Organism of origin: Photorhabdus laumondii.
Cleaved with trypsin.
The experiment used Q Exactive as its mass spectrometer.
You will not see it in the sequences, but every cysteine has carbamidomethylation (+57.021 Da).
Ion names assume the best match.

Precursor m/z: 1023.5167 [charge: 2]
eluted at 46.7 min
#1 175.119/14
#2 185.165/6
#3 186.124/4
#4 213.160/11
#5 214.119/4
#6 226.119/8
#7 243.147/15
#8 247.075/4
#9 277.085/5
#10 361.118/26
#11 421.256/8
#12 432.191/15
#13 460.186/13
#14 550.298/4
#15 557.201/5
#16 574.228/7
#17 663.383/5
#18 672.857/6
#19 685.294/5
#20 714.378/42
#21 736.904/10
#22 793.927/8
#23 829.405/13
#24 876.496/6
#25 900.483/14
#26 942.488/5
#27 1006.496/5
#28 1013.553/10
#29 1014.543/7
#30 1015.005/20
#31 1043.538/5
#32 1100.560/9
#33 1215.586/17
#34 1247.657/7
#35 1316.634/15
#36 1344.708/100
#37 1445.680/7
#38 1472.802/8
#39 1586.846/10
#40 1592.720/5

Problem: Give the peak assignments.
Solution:
y11 1344.71
b3 361.12
precursor-NH3++ 1015.01
a4 432.19
int(NK) 243.15
y1 175.12
y15++ 900.48
b4 460.19
int(VL) 213.16
y12++ 736.90
y13 1586.85
y8 1013.55
y3 421.26
y12 1472.80
y13++ 793.93
y8 isotope 1014.54
b5 574.23
y10 1247.66
int(VL-CO) 185.17
y11++ 672.86
y7 876.50
b5-NH3 557.20
b6-NH3 685.29
y5 663.38
int(NV) 214.12
int(NV-CO) 186.12
b2 247.08
y4 550.30

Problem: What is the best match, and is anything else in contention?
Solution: MDNVNKPSFHNVLEFVR, probability 0.99

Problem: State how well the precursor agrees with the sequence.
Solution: The deviation from the calculated m/z of 1023.5149 is +1.7 ppm.

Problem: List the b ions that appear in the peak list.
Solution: b2, b3, b4 and b5.